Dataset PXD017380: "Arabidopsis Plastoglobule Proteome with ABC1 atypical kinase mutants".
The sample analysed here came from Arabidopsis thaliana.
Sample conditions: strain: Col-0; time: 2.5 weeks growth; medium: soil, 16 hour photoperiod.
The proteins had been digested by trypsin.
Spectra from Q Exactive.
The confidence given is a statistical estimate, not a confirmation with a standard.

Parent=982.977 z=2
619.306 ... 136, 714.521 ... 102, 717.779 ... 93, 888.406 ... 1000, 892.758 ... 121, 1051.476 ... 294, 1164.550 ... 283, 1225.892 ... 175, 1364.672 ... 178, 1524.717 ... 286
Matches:
1. AQQIC(cam)TVLYPGDATENGK (prob. 90%)
Calculated mass: 1963.9309 Da
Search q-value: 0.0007
Neutral mass: 1963.939 Da
Ions assigned:
619.306 ... 136 y6, 714.521 ... 102 ?, 717.779 ... 93 ?, 888.406 ... 1000 y9, 892.758 ... 121 ?, 1051.476 ... 294 y10, 1164.550 ... 283 y11, 1225.892 ... 175 ?, 1364.672 ... 178 y13, 1524.717 ... 286 y14